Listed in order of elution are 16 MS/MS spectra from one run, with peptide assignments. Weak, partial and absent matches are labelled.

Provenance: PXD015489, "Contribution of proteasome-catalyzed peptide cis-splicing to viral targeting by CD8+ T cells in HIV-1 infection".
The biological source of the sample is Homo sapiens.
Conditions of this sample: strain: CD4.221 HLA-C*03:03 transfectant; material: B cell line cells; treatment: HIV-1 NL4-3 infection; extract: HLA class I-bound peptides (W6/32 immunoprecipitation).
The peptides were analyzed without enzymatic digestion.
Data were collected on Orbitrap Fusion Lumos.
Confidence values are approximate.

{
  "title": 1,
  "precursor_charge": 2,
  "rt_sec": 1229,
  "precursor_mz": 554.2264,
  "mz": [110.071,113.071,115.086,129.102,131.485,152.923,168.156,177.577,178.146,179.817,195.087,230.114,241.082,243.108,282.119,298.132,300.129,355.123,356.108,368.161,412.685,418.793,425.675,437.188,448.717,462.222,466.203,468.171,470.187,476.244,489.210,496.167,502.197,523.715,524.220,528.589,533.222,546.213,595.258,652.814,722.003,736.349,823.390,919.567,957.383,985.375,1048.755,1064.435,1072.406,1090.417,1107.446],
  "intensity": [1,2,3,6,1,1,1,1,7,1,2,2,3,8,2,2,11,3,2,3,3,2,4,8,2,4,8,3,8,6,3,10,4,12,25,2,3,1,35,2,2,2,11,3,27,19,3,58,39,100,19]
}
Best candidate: unidentified

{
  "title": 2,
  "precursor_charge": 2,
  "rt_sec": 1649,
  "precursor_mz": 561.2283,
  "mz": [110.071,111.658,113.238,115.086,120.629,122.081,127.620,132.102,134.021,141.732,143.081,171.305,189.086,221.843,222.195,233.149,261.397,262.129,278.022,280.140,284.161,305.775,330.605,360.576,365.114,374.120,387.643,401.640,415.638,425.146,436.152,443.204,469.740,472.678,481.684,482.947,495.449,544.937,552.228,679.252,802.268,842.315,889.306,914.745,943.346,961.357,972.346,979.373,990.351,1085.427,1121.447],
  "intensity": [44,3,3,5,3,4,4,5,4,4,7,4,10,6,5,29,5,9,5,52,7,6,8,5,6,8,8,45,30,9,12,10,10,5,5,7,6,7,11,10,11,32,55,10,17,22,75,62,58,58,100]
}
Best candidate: unidentified

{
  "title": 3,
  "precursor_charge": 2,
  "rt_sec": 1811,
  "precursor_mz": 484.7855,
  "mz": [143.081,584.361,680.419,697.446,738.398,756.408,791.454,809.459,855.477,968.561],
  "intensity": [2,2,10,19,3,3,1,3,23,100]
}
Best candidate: AEAPRGRVL (favoured) or AAEPRGRVL (outside chance)
Peak labels for the leading candidate: 680.42 is y_6-17; 697.45 is y_6; 738.40 is b_7; 968.56 is parent

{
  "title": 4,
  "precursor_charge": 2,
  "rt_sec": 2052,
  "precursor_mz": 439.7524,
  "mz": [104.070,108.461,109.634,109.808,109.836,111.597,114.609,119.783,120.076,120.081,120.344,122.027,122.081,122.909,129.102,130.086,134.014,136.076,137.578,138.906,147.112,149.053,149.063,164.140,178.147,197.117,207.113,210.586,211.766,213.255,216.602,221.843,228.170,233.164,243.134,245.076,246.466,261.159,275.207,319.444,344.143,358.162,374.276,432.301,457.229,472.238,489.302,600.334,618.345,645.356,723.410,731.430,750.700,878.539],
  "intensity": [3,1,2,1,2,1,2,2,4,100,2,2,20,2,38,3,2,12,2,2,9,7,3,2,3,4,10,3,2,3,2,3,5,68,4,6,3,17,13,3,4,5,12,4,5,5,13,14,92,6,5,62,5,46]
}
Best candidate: unassigned

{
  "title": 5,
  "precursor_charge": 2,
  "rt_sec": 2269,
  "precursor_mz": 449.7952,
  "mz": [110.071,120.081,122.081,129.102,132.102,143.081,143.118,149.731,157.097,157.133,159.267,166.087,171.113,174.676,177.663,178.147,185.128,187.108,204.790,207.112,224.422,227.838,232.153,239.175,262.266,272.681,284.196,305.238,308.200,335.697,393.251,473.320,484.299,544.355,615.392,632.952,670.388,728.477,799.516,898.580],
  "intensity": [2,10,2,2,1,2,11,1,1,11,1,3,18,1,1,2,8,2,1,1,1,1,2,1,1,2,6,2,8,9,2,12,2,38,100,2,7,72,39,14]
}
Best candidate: VAIAAGRKL (probable)
Peak labels: 132.10 is y_1; 143.08 is int(AA); 143.12 is a_2; 157.13 is int(AI-28); 171.11 is b_2; 185.13 is int(AI); 272.68 is y_5^2+; 284.20 is b_3; 308.20 is y_6^2+; 473.32 is y_4; 544.36 is y_5; 615.39 is y_6; 728.48 is y_7; 799.52 is y_8; 898.58 is parent

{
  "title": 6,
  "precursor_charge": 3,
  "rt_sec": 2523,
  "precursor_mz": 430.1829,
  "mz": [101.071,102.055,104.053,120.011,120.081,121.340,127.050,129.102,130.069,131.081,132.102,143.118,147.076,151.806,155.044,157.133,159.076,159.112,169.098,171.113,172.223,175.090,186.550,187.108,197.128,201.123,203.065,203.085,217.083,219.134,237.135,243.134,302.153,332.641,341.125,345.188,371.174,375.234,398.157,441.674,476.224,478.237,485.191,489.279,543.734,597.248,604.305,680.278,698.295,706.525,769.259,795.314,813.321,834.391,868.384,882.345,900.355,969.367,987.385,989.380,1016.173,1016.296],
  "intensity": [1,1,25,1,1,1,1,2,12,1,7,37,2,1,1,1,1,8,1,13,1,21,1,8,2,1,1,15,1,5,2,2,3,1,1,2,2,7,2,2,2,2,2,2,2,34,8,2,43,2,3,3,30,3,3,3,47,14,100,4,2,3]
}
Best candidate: not identified

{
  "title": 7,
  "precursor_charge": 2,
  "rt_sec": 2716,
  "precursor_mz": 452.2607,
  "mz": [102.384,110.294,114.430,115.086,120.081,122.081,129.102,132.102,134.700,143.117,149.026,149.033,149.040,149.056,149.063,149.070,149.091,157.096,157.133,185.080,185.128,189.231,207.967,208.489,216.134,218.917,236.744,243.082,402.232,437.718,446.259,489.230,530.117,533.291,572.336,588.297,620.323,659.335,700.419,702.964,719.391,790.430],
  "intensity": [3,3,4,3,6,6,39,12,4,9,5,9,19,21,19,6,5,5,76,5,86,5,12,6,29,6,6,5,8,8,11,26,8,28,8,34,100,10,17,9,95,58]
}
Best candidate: LAVSSKGEL (secure)
Peak labels: 132.10 is y_1; 157.13 is a_2; 185.13 is b_2; 216.13 is int(SK); 402.23 is int(VSSK); 446.26 is y_4; 533.29 is y_5; 620.32 is y_6; 719.39 is y_7; 790.43 is y_8

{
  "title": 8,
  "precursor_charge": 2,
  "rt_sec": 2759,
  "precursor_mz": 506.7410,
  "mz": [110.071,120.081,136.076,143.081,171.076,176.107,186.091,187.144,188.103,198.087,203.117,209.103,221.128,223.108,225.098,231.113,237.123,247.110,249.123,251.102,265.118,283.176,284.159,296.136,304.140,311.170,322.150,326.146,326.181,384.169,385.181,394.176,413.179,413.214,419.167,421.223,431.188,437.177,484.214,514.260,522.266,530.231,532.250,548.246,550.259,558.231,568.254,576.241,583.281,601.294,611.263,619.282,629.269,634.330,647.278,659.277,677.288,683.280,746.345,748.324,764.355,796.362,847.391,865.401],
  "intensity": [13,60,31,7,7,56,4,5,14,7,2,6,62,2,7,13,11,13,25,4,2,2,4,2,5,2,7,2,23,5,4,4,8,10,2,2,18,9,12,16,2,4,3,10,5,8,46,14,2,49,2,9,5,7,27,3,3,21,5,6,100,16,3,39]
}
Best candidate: FTYSTSHAV (secure)
Peak labels: 110.07 is imm. H; 120.08 is imm. F; 136.08 is imm. Y; 209.10 is int(HA); 221.13 is a_2; 223.11 is int(YS-28); 225.10 is int(SH); 231.11 is b_2-18; 237.12 is int(TY-28); 249.12 is b_2; 251.10 is int(YS); 265.12 is int(TY); 296.14 is int(SHA); 326.15 is int(TSH); 326.18 is y_3; 394.18 is b_3-18; 413.18 is int(STSH); 413.21 is y_4; 514.26 is y_5; 583.28 is y_6-18; 601.29 is y_6; 746.35 is y_7-18; 764.36 is y_7; 847.39 is y_8-18; 865.40 is y_8
Probable second peptide in the scan: NTIDPSHPM (2+), giving 247.11 is y_2; 384.17 is y_3; 568.25 is y_5; 683.28 is y_6; 796.36 is y_7

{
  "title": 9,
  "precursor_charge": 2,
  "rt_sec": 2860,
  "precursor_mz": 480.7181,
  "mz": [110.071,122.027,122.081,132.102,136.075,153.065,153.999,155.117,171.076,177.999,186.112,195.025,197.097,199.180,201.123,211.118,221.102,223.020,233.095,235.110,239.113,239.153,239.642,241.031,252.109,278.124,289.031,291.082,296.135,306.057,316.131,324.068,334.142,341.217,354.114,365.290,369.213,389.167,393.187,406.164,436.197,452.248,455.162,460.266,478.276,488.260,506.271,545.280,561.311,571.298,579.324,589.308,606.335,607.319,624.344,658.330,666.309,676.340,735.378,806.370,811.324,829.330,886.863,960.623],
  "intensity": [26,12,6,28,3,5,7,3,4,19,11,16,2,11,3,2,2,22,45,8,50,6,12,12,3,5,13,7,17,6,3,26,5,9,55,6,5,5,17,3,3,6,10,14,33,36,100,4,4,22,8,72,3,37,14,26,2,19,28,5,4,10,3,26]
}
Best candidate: unknown

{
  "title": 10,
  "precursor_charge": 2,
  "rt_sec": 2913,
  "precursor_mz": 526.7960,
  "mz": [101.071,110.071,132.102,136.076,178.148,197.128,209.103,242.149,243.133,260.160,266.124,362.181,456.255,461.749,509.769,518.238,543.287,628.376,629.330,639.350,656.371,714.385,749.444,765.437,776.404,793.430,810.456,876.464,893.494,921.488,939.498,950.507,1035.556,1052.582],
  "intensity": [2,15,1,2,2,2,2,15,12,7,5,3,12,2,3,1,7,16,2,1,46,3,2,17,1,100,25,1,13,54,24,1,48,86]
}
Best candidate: RAIDSIHQL (probable)
Peak labels: 101.07 is imm. Q; 110.07 is imm. H; 132.10 is y_1; 242.15 is y_2-18; 243.13 is y_2-17; 260.16 is y_2; 266.12 is int(HQ); 456.26 is b_4; 543.29 is b_5; 628.38 is a_6; 639.35 is b_6-17; 656.37 is b_6; 765.44 is a_7; 776.40 is b_7-17; 793.43 is b_7; 893.49 is a_8; 921.49 is b_8; 1052.58 is parent

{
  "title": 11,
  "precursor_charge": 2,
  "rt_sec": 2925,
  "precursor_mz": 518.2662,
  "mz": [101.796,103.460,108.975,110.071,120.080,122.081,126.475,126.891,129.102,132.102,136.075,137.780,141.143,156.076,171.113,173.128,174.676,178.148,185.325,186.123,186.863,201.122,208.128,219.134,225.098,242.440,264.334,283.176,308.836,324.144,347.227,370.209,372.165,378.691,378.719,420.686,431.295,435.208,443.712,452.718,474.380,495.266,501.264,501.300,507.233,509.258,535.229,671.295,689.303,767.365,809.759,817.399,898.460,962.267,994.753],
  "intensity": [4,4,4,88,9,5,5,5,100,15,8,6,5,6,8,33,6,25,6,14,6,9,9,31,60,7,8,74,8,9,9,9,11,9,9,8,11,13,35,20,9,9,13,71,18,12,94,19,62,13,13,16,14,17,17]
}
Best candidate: unassigned

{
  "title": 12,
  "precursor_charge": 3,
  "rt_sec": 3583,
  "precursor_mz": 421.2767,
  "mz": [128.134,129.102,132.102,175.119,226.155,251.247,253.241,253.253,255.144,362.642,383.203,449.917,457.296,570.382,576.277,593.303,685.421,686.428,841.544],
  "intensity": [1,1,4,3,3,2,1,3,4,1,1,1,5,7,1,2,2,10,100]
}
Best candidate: not identified

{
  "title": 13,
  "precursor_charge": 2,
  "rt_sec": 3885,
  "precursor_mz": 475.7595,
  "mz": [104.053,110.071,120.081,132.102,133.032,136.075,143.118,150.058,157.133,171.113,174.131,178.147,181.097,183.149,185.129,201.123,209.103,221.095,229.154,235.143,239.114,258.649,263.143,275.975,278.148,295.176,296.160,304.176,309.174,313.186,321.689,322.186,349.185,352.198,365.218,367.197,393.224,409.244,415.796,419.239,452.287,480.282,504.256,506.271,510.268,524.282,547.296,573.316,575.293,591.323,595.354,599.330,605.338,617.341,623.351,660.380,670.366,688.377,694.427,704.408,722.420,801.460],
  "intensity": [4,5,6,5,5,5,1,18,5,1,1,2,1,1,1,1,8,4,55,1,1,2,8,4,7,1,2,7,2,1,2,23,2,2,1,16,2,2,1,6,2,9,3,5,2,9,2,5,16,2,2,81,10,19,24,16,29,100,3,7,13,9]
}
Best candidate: HAIPPTAIM (secure)
Peak labels: 104.05 is imm. M; 110.07 is imm. H; 150.06 is y_1; 157.13 is int(AI-28); 185.13 is int(AI); 209.10 is b_2; 258.65 is b_5^2+; 263.14 is y_2; 278.15 is int(PPT-18); 296.16 is int(PPT); 304.18 is b_3-18; 309.17 is b_6^2+; 322.19 is b_3; 367.20 is int(PPTA); 409.24 is int(IPPT); 419.24 is b_4; 480.28 is int(PPTAI); 599.33 is b_6-18; 617.34 is b_6; 660.38 is a_7; 670.37 is b_7-18; 688.38 is b_7; 801.46 is b_8

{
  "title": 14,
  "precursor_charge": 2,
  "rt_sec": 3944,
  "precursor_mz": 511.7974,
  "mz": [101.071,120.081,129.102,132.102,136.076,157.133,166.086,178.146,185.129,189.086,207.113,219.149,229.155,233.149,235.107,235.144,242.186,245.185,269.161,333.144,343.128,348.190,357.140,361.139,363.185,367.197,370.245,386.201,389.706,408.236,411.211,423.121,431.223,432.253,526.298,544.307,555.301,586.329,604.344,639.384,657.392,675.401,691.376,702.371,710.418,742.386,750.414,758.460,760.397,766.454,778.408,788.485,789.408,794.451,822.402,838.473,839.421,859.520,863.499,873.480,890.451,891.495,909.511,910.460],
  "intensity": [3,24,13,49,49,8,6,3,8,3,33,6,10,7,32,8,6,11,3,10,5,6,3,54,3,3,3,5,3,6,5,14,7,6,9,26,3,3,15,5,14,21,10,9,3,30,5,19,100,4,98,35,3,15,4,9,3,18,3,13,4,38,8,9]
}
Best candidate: YALKQSSIL (secure)
Peak labels: 101.07 is imm. Q; 132.10 is y_1; 136.08 is imm. Y; 157.13 is int(AL-28); 185.13 is int(AL); 207.11 is a_2; 235.11 is b_2; 242.19 is int(LK); 245.19 is y_2; 348.19 is b_3; 370.25 is int(LKQ); 389.71 is b_7^2+; 431.22 is int(KQSS); 586.33 is b_5-18; 604.34 is b_5; 657.39 is y_6-18; 675.40 is y_6; 691.38 is b_6; 750.41 is a_7; 760.40 is b_7-18; 778.41 is b_7; 788.49 is y_7; 859.52 is y_8; 863.50 is a_8; 873.48 is b_8-18; 891.50 is b_8

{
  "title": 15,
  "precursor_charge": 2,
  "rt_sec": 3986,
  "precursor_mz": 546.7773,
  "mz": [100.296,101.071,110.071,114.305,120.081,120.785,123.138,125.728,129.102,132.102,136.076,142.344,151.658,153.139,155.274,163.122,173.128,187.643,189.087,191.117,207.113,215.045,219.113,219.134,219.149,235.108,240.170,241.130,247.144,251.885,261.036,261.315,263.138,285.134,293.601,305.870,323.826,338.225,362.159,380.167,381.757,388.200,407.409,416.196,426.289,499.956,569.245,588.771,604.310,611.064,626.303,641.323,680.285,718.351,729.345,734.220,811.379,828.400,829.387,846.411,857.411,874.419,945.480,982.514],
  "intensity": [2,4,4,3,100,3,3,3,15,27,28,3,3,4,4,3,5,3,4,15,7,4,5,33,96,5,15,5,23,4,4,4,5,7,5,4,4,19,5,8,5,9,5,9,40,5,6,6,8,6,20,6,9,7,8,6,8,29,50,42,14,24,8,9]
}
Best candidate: FVQWQQGSL (favoured)
Peak labels: 101.07 is imm. Q; 120.08 is imm. F; 132.10 is y_1; 219.13 is y_2; 219.15 is a_2; 247.14 is b_2; 718.35 is y_6; 828.40 is y_7-18; 829.39 is y_7-17; 846.41 is y_7; 874.42 is b_7; 945.48 is y_8

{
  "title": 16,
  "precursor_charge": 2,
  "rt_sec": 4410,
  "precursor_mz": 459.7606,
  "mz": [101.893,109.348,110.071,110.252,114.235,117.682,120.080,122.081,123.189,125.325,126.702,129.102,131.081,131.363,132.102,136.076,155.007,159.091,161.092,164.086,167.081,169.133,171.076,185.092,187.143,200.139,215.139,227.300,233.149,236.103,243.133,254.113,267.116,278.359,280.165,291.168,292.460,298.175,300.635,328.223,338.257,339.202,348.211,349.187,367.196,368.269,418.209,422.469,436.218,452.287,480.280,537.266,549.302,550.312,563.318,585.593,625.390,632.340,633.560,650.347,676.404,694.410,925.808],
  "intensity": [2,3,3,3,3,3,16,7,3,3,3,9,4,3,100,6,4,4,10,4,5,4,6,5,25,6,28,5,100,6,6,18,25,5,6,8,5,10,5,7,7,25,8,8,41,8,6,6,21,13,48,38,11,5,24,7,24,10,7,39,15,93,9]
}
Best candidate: none found